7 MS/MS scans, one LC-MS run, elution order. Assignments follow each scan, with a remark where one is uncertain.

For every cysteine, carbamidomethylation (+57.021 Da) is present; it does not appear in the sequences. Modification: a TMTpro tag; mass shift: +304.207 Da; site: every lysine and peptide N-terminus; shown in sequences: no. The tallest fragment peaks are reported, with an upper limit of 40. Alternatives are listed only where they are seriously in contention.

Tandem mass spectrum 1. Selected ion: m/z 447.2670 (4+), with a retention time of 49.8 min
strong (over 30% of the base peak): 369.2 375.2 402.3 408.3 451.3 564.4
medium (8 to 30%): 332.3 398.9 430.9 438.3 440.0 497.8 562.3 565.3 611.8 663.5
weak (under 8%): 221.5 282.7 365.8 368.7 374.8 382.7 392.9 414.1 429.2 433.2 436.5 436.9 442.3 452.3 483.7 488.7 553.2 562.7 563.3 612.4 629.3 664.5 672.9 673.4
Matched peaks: y3^2 or b7^3 at 332.3, b8^3 at 375.2, b9^3 at 408.3, b6^2 at 429.2, b1 at 442.3, y1 at 451.3, y1 13C at 452.3, b7^2 at 497.8, b8^2 at 562.3, y2 at 564.4, b9^2 at 611.8, y3 at 663.5, y3 13C at 664.5, y10^2 at 672.9
Top candidate: HSGASLHEVIK
Certainty: 99%
Other possibilities: -
Cleavages seen: 6 of 10
Neutral mass: 1785.039 Da
Order not shown by the fragments: S2-L6

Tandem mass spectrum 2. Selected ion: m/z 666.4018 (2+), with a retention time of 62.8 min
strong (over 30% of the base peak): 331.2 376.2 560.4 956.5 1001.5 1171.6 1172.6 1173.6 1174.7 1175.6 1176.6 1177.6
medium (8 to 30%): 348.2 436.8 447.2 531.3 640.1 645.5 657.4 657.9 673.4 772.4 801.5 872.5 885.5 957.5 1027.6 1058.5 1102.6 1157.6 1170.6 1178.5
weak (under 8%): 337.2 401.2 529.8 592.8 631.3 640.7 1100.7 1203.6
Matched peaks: y3 at 331.2, a1 at 348.2, b1 at 376.2, b2 at 447.2, y5 at 531.3, b3 at 560.4, a4 at 645.5, precursor-H2O^2 at 657.4, b4 at 673.4, y7 at 772.4, b5 at 801.5, b6 at 872.5, y8 at 885.5, y9 at 956.5, y9 13C at 957.5, b7 at 1001.5, b8 at 1058.5, b9 at 1157.6
Top candidate: AAILQAEGVR
Certainty: 99%
Other possibilities: -
Cleavages seen: 9 of 9
From protein: Stomatin/prohibitin-family membrane protease subunit YbbK (KY5_1699c, A0A291Q5F4)
Neutral mass: 1330.789 Da
Order not shown by the fragments: none

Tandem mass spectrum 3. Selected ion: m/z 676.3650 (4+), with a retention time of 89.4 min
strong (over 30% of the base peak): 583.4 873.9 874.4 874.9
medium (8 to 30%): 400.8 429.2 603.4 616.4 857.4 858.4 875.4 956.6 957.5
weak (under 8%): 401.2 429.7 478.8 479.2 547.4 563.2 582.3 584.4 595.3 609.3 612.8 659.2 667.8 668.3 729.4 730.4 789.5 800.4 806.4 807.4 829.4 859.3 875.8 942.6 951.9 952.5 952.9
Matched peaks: b5^2 at 400.8, b6^2 at 429.2, b3 at 582.3, y16^3 at 583.4, y5 at 595.3, y17^3 at 616.4, b4 at 729.4, y7 at 789.5, b5 at 800.4, b6 at 857.4, b6 13C at 858.4, y16^2 at 874.4, b7 at 956.6
Top candidate: YGGFAGVPGLEHLVVLGHYGAER
Certainty: 90%
Other possibilities: -
Cleavages seen: 7 of 22
From protein: Trehalose 6-phosphate phosphatase (KY5_3677c, A0A291QB58)
Neutral mass: 2701.431 Da
Order not shown by the fragments: Y1-G3, P8-L16, G17-H18, Y19-R23

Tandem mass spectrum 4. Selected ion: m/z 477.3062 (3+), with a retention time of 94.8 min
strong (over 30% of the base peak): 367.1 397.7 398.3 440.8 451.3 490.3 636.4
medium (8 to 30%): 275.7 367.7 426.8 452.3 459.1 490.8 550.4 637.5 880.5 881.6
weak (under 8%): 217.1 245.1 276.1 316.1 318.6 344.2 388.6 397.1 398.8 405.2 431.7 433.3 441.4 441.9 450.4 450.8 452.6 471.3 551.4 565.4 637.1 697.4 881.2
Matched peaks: y2^2 at 275.7, b4^2 at 367.1, y4^2 at 397.7, b5-H2O^2 at 431.7, b5^2 at 440.8, y1 at 451.3, y2 at 550.4, y2 13C at 551.4, b2 at 565.4, b3 at 636.4, y3 at 697.4, b5 at 880.5
Top candidate: FLAPFVK
Certainty: 99%
Other possibilities: -
Cleavages seen: 5 of 6
From protein: Aldo-keto reductase (KY5_2459c, A0A291Q7M1)
Neutral mass: 1428.897 Da
Order not shown by the fragments: F1-L2

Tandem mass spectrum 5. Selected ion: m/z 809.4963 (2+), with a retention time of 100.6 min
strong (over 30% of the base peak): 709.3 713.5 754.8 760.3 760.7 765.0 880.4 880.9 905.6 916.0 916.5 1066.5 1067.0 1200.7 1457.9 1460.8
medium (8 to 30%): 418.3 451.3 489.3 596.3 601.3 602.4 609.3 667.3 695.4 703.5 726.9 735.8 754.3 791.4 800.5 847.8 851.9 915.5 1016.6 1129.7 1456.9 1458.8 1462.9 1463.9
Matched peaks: b1 at 418.3, b2 at 489.3, b3 at 602.4, b4 at 703.5, y7 at 713.5, precursor-H2O^2 at 800.5, b6 at 905.6, y9 at 915.5, y10 at 1016.6, y11 at 1129.7, y12 at 1200.7
Top candidate: LALTSDALGALLR
Certainty: 90%
Other possibilities: -
Cleavages seen: 5 of 12
From protein: DUF397 domain-containing protein (KY5_4228c, A0A291QCK9)
Neutral mass: 1616.978 Da
Order not shown by the fragments: S5-D6, A7-R13

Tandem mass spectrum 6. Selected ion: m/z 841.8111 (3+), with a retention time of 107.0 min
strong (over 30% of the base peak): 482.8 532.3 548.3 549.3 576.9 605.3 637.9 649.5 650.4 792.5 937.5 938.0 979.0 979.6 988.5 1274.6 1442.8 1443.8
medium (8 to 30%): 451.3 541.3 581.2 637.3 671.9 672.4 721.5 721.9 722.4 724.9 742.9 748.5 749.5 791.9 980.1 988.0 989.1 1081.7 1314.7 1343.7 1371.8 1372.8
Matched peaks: b8^2 at 541.3, b9^2 at 576.9, b10^2 at 605.3, b4-H2O at 721.5, y14^2 at 721.9, b13^2 at 724.9, b5-H2O at 792.5, b8 at 1081.7, y12 at 1314.7, y13 at 1371.8, y13 13C at 1372.8, y14 at 1442.8, y14 13C at 1443.8
Top candidate: EHPAAATVAGPAADLLLLLYGR
Certainty: 60%
Other possibilities: -
Neutral mass: 2522.411 Da

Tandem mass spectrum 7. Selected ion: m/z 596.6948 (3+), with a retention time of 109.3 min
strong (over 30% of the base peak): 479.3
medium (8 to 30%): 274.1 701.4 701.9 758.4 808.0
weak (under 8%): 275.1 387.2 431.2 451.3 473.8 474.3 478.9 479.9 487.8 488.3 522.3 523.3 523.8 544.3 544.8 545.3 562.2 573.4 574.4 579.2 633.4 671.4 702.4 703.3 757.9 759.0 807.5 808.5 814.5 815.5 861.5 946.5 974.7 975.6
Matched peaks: y2 at 274.1, y3 at 387.2, b6^2 at 487.8, b7^2 at 544.3, y4 at 573.4, y4 13C at 574.4, b3 at 633.4, y5 at 701.4, b9^2 at 701.9, b10^2 at 758.4, b11^2 at 808.0, y6 at 814.5, b5 at 861.5, b6 at 974.7
Top candidate: ISQLDLIQWLVR
Certainty: 90%
Other possibilities: -
Cleavages seen: 8 of 11
From protein: Amidase (KY5_0557, A0A291Q255)
Neutral mass: 1787.063 Da
Order not shown by the fragments: I1-Q3, L4-D5

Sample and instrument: Origin (species): Streptomyces formicae. The sample: material: whole-cell biomass; medium: SFM agar; time: 5 days growth. Digestion: trypsin. Fragmentation was carried out by CID, with Orbitrap Eclipse as the instrument. Fragment tolerance: 0.5 m/z.